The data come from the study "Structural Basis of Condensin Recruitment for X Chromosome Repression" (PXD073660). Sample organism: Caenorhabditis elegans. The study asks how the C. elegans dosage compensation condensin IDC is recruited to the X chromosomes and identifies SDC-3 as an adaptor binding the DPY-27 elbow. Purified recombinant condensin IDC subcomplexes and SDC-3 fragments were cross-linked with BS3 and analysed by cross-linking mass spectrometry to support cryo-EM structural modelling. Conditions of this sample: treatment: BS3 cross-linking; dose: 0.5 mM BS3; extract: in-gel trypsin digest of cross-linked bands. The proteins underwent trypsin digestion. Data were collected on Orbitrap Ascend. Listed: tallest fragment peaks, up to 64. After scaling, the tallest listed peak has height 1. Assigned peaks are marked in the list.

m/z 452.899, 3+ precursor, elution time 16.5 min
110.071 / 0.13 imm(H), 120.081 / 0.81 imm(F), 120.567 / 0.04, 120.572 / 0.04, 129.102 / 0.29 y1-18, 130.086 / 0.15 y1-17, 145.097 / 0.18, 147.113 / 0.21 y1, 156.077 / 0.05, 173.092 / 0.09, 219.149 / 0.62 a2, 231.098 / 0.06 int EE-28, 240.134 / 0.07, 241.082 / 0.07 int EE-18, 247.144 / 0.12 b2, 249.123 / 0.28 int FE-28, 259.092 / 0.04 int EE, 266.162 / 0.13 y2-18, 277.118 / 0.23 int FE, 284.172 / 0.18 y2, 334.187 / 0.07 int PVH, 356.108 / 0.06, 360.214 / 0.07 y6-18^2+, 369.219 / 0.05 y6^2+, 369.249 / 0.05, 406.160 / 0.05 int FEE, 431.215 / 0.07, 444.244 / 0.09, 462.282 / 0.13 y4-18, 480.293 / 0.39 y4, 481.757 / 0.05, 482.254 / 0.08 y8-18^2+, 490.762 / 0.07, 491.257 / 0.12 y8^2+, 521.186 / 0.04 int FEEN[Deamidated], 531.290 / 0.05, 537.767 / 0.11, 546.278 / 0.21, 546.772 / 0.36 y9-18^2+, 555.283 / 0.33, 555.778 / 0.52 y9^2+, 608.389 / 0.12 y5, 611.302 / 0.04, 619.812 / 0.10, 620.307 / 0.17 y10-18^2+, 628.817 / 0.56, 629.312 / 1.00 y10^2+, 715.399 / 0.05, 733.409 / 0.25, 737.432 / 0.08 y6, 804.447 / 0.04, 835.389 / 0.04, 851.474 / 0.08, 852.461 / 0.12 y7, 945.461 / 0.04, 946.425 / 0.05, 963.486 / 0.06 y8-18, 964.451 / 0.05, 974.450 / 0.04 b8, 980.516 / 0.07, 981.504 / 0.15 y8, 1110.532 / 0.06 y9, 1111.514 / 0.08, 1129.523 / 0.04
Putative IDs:
* VFEEN[Deamidated]EKPVHK, probability 0.98
Theoretical neutral mass: 1355.6721 Da
Explained intensity: 70%
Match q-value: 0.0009
Source protein: Zinc finger protein sdc-3 (sdc-3, P34706)
Position in protein: 1802-1812